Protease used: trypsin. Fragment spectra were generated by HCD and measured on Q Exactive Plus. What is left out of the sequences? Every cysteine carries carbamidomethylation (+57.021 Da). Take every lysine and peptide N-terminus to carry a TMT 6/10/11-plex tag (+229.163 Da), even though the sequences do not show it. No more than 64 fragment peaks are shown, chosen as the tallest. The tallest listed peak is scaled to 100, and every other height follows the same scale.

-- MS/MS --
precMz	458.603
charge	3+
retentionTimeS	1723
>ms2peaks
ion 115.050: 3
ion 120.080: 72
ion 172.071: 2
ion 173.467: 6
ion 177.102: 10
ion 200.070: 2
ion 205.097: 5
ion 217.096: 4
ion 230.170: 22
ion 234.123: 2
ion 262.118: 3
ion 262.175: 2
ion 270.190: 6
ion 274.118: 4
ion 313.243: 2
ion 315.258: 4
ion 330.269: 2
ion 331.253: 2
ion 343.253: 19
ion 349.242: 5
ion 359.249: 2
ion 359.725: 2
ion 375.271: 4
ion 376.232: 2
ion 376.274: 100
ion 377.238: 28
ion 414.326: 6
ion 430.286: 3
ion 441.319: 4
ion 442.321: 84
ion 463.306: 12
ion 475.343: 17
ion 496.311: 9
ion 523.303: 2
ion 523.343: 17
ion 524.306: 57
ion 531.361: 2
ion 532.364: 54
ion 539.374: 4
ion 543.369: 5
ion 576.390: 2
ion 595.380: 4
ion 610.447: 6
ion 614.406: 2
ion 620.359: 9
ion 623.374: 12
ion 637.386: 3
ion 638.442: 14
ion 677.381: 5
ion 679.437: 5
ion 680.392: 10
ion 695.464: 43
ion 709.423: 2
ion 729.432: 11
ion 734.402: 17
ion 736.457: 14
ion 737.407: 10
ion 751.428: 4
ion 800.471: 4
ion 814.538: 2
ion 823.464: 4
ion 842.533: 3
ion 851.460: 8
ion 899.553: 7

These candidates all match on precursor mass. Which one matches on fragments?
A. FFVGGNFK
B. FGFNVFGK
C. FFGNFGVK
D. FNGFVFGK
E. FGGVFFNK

FFVGGNFK, candidate A. In terms of matched b and y ions, the counts are 10 for A, 3 for B, 6 for C, 3 for D and 4 for E.

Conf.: almost certain, 99%
Annotation: 376.274: y1, 523.343: y2, 262.175: y2(2+), 637.386: y3, 751.428: y5, 377.238: b1, 524.306: b2, 623.374: b3, 680.392: b4, 851.460: b6, 359.249: y1-17, 620.359: y3-17, 677.381: y4-17, 734.402: y5-17, 349.242: a1, 496.311: a2, 595.380: a3, 823.464: a6, 115.050: internal-GG, 172.071: internal-GN, 234.123: internal-NF-28, 262.118: internal-NF, 120.080: immonium F, 230.170: whole tag
Looks chimeric with: LVPVGFGVK/3 at m/z 458.63, with 442.321: b2, 475.343: y2, 532.364: y3, 539.374: b3, 638.442: b4, 679.437: y4, 695.464: b5, 736.457: y5, 842.533: b6, 899.553: b7